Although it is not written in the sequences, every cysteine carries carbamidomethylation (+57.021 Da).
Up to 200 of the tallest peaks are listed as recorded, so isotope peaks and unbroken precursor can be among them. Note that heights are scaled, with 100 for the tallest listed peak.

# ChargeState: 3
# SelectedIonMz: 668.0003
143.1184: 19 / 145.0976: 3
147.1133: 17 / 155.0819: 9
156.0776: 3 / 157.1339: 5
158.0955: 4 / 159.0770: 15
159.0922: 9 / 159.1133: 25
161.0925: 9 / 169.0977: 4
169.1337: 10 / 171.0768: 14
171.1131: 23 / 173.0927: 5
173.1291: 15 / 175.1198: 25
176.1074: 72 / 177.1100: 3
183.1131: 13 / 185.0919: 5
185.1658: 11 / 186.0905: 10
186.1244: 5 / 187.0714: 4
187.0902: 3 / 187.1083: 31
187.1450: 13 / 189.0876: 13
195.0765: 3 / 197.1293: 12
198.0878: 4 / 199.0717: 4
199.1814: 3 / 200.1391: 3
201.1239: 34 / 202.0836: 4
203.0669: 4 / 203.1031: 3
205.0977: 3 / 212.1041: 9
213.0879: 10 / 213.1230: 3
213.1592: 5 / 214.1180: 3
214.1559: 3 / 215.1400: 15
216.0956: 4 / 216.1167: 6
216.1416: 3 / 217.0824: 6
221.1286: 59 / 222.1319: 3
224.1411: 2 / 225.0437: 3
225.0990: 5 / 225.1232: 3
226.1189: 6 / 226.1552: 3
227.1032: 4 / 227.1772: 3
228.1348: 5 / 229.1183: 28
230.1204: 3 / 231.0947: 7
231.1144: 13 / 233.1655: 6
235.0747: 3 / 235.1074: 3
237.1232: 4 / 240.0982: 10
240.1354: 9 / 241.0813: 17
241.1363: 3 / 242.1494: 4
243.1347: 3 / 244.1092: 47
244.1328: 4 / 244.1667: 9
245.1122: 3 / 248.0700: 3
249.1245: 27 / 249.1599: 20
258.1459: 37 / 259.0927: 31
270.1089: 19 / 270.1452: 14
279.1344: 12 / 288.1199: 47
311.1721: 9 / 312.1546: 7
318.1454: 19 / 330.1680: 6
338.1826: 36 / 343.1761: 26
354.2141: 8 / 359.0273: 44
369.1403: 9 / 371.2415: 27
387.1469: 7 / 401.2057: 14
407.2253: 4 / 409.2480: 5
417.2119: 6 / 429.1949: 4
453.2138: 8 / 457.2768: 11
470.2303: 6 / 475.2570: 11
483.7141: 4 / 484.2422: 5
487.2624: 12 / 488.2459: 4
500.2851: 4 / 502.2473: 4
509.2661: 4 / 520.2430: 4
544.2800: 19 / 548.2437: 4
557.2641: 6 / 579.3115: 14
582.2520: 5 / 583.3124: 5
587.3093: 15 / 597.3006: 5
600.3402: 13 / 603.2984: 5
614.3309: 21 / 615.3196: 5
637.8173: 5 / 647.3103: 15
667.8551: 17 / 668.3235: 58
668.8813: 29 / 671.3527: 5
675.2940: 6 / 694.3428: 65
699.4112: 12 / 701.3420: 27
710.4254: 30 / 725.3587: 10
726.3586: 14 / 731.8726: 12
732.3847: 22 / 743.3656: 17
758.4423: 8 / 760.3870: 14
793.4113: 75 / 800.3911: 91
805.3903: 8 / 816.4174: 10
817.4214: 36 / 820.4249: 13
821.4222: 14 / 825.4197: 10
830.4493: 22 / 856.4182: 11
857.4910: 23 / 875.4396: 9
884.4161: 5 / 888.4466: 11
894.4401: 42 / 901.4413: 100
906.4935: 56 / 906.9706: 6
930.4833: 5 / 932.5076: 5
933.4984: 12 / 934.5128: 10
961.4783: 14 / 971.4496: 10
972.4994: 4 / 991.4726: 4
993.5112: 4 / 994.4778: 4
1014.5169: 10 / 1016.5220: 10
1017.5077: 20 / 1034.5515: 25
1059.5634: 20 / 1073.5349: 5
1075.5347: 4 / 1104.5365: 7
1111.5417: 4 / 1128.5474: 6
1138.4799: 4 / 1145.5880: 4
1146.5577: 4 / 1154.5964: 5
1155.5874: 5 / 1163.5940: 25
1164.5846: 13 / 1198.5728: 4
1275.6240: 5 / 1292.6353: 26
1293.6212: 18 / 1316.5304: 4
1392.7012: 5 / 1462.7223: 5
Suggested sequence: ATDLTVDASNLTGENEPVR
ID confidence: fairly high
Error: +7.0 ppm
Intensity explained: 19%
Backbone bonds with an ion: 13 of 18
Taxon: Sordaria macrospora
Order not fixed by the main ion series: A1-T2, D7-N10, P17-V18
Fragment ions: a2 145.0976; b2-H2O 155.0819; y1-NH3 158.0955; b2 173.0927; y1 175.1198; y3^2 186.1244; b3-H2O 270.1089; b3 288.1199; internal-TDL-H2O 312.1546; internal-TDL 330.1680; y3-NH3 354.2141; y3 371.2415; b4 401.2057; b5-H2O 484.2422; y4 500.2851; b5 502.2473; b6-H2O 583.3124; y5-NH3 597.3006; y5 614.3309; y13^2 701.3420; y6-H2O 725.3587; y6 743.3656; y7 800.3911; b9-H2O 856.4182; y8-NH3 884.4161; y8 901.4413; b10-NH3 971.4496; y9 1014.5169; y10-NH3 1111.5417; y11-NH3 1198.5728

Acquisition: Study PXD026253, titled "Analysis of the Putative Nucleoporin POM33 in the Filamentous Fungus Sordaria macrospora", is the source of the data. Organism: Sordaria macrospora. Proteolysis was carried out with trypsin. Analysis was carried out on Q Exactive HF. The peak lists were processed by MaxQuant, which moves fragments of known charge to their 1+ m/z.